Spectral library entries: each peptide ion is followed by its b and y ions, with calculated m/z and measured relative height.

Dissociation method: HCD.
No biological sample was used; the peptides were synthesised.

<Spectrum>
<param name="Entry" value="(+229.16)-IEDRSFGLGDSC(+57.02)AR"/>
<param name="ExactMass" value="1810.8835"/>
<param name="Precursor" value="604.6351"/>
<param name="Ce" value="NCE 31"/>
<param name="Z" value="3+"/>
<moz>175.12 246.16 343.25 372.22 406.19 415.73 472.30 489.27 493.22 517.78 574.32 587.32 602.83 608.25 613.29 660.34 665.27 670.80 703.86 735.33 778.35 783.87 819.39 835.37 982.44 1069.47</moz>
<intensity>200 20 70 160 10 70 200 20 620 50 110 250 40 50 410 1000 330 340 110 110 60 190 220 190 70 110</intensity>
<annotation>"y1" "y2" "b1" "b4^2+" "y3" "b5^2+" "b2" "b6^2+" "y4" "b7^2+" "b8^2+" "b3" "b9^2+" "y5" "y11^2+" "b10^2+" "y6" "y12^2+" "b11^2+" "y13^2+" "y7" "b12^2+" "b13^2+" "y8" "y9" "y10"</annotation>
</Spectrum>

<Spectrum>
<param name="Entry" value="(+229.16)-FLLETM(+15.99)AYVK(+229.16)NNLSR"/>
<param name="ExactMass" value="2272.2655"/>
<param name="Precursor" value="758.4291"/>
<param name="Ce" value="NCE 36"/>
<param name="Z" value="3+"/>
<moz>175.12 262.15 375.24 377.24 480.79 489.28 490.32 530.33 603.32 603.41 611.86 732.45 771.42 833.50 892.48 893.00 949.02 950.03 960.58 980.53 1050.08 1051.57 1222.71 1293.75</moz>
<intensity>976 146 98 951 195 122 1000 171 219 805 293 951 146 390 146 171 244 171 439 146 244 415 293 244</intensity>
<annotation>"y1" "y2" "y3" "b1" "y6^2+" "y4" "b2" "y7^2+" "y5" "b3" "y8^2+" "b4" "y11^2+" "b5" "y13^2+" "b11^2+" "y14^2+" "b12^2+" "y6" "b6" "b14^2+" "b7" "y8" "y9"</annotation>
</Spectrum>

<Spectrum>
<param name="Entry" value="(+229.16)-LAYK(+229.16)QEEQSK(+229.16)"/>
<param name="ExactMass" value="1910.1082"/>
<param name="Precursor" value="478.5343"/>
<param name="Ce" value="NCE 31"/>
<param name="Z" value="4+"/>
<moz>232.16 376.28 463.31 467.81 531.84 591.37 596.36 660.88 667.89 720.41 849.45 977.51</moz>
<intensity>60 480 1000 490 420 540 340 300 70 290 170 60</intensity>
<annotation>"y2^2+" "y1" "y2" "b4^2+" "b5^2+" "y3" "b6^2+" "b7^2+" "y7^2+" "y4" "y5" "y6"</annotation>
</Spectrum>

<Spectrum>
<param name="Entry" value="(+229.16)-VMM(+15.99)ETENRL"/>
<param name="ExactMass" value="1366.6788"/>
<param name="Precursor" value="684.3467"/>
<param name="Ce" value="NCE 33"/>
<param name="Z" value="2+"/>
<moz>329.24 402.25 460.28 607.31 618.80 632.34 736.36 761.38 837.40 966.45 1039.45</moz>
<intensity>588 1000 59 59 294 294 235 59 118 235 118</intensity>
<annotation>"b1" "y3" "b2" "b3" "b8^2+" "y5" "b4" "y6" "b5" "b6" "y8"</annotation>
</Spectrum>

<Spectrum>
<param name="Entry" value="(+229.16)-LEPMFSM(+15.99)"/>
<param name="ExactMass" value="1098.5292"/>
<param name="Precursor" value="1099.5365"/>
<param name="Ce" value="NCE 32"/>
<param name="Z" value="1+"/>
<moz>166.05 253.09 343.25 400.15 472.30 569.35 628.25 700.39 847.46 934.49</moz>
<intensity>20 40 240 40 1000 90 100 260 230 140</intensity>
<annotation>"y1" "y2" "b1" "y3" "b2" "b3" "y5" "b4" "b5" "b6"</annotation>
</Spectrum>

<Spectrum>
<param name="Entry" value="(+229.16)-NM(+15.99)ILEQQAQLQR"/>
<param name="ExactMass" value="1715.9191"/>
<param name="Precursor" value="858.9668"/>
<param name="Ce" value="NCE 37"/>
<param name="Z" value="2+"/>
<moz>175.12 303.18 344.21 416.26 491.25 544.32 604.33 615.36 717.42 743.42 846.46 871.47 974.52 1000.52 1102.58 1113.60 1173.61 1226.69 1301.67</moz>
<intensity>900 200 1000 200 300 160 260 250 260 210 230 700 110 560 90 870 60 460 40</intensity>
<annotation>"y1" "y2" "b1" "y3" "b2" "y4" "b3" "y5" "b4" "y6" "b5" "y7" "b6" "y8" "b7" "y9" "b8" "y10" "b9"</annotation>
</Spectrum>

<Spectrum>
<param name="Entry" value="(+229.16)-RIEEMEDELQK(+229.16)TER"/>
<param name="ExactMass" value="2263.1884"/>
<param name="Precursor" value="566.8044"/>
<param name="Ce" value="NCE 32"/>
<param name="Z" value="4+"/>
<moz>175.12 193.64 250.18 304.16 314.70 379.22 381.74 405.21 444.74 445.77 502.31 509.27 620.67 624.34 631.30 654.35 687.84 688.86 697.37 751.87 754.38 757.44 818.91 883.43 939.97 1132.55 1261.59</moz>
<intensity>732 89 36 36 322 393 107 71 125 161 732 286 393 750 1000 286 268 696 929 107 464 36 286 107 71 36 36</intensity>
<annotation>"y1" "b1^2+" "b2^2+" "y2" "b3^2+" "b4^2+" "y4^2+" "y3" "b5^2+" "y5^2+" "y6^2+" "b6^2+" "b11^3+" "y8^2+" "b8^2+" "b12^3+" "b9^2+" "y9^2+" "b13^3+" "b10^2+" "y10^2+" "b4" "y11^2+" "y12^2+" "y13^2+" "b7" "b8"</annotation>
</Spectrum>

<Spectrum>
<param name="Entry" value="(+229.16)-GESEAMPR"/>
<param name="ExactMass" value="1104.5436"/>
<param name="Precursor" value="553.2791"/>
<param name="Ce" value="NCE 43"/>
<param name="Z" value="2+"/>
<moz>175.12 272.17 287.19 403.21 416.23 474.25 503.27 603.29 632.31 690.32 703.35 819.37 834.39</moz>
<intensity>280 330 100 60 190 360 190 50 1000 210 930 40 180</intensity>
<annotation>"y1" "y2" "b1" "y3" "b2" "y4" "b3" "y5" "b4" "y6" "b5" "y7" "b6"</annotation>
</Spectrum>